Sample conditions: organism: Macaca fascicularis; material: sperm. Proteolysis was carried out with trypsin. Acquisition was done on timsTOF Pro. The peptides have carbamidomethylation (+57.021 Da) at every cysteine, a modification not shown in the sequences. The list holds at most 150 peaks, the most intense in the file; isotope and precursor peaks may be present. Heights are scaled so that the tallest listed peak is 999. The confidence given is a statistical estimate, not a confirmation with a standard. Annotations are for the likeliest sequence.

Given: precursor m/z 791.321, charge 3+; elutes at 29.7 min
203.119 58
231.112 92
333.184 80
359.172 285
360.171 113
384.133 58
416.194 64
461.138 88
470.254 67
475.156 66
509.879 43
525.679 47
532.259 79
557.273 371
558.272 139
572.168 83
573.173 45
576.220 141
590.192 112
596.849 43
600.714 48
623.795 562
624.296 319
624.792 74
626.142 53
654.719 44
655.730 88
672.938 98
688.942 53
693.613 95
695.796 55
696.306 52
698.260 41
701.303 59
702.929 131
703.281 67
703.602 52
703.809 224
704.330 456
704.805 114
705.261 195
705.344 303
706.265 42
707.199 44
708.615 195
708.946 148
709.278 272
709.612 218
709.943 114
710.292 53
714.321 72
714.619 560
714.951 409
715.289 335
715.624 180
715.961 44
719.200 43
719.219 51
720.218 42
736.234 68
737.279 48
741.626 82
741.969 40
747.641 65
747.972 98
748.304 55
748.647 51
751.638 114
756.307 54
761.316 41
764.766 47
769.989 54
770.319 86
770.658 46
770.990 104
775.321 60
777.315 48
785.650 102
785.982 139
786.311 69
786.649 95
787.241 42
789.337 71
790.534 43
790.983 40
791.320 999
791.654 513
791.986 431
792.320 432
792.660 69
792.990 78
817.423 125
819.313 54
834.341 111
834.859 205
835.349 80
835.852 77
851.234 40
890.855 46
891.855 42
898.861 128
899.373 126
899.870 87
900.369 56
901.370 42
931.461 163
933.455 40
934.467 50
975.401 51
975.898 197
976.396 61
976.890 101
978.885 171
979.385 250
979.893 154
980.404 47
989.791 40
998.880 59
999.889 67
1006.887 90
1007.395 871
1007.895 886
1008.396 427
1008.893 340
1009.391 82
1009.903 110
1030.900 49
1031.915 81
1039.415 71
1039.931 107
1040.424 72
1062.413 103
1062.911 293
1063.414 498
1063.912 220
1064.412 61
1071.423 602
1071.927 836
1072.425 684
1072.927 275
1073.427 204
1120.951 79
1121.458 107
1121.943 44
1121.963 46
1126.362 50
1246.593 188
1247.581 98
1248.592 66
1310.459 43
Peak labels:
* 203.119 = a2
* 231.112 = b2
* 333.184 = y3
* 359.172 = b3
* 416.194 = b4
* 461.138 = internal-GCEN
* 475.156 = internal-QGCE
* 557.273 = y5
* 558.272 = y5+i
* 576.220 = b5
* 623.795 = y11(2+)
* 624.296 = y11(2+)+i
* 703.809 = y12(2+)
* 704.330 = y6
* 705.261 = b6
* 706.265 = b6+i
* 714.619 = y18(3+)
* 714.951 = y18(3+)+i
* 715.289 = y18(3+)+2i
* 715.624 = y18(3+)+3i
* 747.641 = y19(3+)
* 747.972 = y19(3+)+i
* 748.304 = y19(3+)+2i
* 769.989 = prec-64(3+)
* 770.319 = prec-64(3+)+i
* 770.658 = prec-64(3+)+2i
* 770.990 = prec-64(3+)+3i
* 777.315 = y13(2+)
* 785.650 = prec-17(3+)
* 785.982 = prec-17(3+)+i
* 786.311 = prec-17(3+)+2i
* 786.649 = prec-17(3+)+3i
* 791.320 = prec(3+)
* 791.654 = prec(3+)+i
* 791.986 = prec(3+)+2i
* 792.320 = prec(3+)+3i
* 817.423 = y7
* 819.313 = b7
* 834.341 = y14(2+)
* 898.861 = y15(2+)
* 931.461 = y8
* 975.401 = y17-64(2+)
* 978.885 = y16(2+)
* 979.385 = y16(2+)+i
* 979.893 = y16(2+)+2i
* 998.880 = y17-17(2+)
* 1007.395 = y17(2+)
* 1007.895 = y17(2+)+i
* 1008.396 = y17(2+)+2i
* 1008.893 = y17(2+)+3i
* 1062.413 = y18-18(2+)
* 1062.911 = y18-17(2+)
* 1063.414 = y18-17(2+)+i
* 1063.912 = y18-17(2+)+2i
* 1064.412 = y18-17(2+)+3i
* 1071.423 = y18(2+)
* 1071.927 = y18(2+)+i
* 1072.425 = y18(2+)+2i
* 1072.927 = y18(2+)+3i
* 1120.951 = y19(2+)
* 1121.458 = y19(2+)+i
* 1121.963 = y19(2+)+2i
* 1126.362 = b9
* 1246.593 = y11
* 1310.459 = b11
Match: MVQGCENM(ox)CPSMNLFSHGTR (confident, 99%)
Formula: C94H150N30O32S5 | Monoisotopic mass: 2370.9636 Da | Explained intensity: 70% | Cleavages seen: 15 of 19 | Cleavage: one end was not made by the enzyme | Residues whose order the peaks leave open: P10-S11, S16-H17, G18-R20